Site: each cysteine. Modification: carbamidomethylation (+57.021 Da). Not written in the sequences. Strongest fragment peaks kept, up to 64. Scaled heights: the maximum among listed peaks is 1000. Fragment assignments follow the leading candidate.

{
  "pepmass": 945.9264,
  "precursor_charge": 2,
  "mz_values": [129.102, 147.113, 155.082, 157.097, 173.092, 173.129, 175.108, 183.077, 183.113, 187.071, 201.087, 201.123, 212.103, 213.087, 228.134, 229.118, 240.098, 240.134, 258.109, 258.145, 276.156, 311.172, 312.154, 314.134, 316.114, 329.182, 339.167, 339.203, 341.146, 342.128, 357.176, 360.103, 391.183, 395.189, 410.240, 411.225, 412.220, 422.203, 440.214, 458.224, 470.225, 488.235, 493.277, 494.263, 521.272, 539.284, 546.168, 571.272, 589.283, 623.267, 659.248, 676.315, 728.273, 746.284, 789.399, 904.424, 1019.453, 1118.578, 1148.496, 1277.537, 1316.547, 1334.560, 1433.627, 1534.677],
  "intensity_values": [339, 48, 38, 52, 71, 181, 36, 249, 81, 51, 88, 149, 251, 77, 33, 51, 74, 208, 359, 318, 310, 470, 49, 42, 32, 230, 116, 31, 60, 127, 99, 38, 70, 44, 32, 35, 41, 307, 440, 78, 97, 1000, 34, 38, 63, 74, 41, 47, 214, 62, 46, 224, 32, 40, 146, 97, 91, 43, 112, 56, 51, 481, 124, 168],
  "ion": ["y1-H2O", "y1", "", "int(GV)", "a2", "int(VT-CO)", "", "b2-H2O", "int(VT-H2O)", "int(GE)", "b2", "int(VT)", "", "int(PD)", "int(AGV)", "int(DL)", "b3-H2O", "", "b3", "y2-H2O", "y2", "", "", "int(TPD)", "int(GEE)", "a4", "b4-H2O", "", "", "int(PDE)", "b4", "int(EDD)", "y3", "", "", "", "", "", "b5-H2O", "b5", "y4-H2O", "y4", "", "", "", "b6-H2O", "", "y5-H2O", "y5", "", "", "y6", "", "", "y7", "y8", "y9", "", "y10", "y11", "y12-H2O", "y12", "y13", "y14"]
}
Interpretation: EAGVTVGEEDDLSTPDEK
ID confidence: 0.99
Close rivals: n/a
Modified residues: none
Molecular formula: C77H123N19O36
Theoretical neutral mass: 1889.8378 Da
Mass error: +0.2 ppm
Explained intensity: 77%
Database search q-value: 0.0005
Measured neutral mass: 1889.838 Da

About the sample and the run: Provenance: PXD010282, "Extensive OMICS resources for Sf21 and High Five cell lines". Species in the dataset: Spodoptera frugiperda and Trichoplusia ni. The sample: strain: Sf21; material: cells; extract: tryptic peptides, high pH reversed-phase prefractionated; method: MaxQuant Andromeda peak list, HCD FTMS. The proteins had been digested by trypsin. Where isotope peaks gave a fragment's charge, it was converted to its singly charged m/z.